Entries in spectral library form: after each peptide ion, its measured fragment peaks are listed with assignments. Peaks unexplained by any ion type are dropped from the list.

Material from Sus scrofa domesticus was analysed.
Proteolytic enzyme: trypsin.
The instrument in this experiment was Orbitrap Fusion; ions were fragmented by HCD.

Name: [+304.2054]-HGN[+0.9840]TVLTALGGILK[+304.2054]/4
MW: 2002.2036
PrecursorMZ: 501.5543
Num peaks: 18
110.071 6 immonium H
307.661 10 b3++
349.180 25 b4-H2O++
358.185 31 b4++
398.714 19 b5-H2O++
407.719 36 b5++
442.266 9 b1
451.313 68 y1
464.261 18 b6++
505.780 100 b7-H2O++
514.787 14 b7++
541.297 20 b8-H2O++
550.305 9 b8++
564.398 38 y2
614.315 6 b3
715.365 8 b4
814.431 18 b5
927.513 8 b6
Estimated confidence: 95%

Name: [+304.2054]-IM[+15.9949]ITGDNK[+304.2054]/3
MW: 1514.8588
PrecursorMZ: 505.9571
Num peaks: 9
390.297 9 a1
418.292 100 b1
451.315 23 y1
501.330 20 b2-CH4SO
565.330 50 b2
678.413 7 b3
680.388 6 y3
737.405 14 y4
838.454 6 y5
Estimated confidence: 99%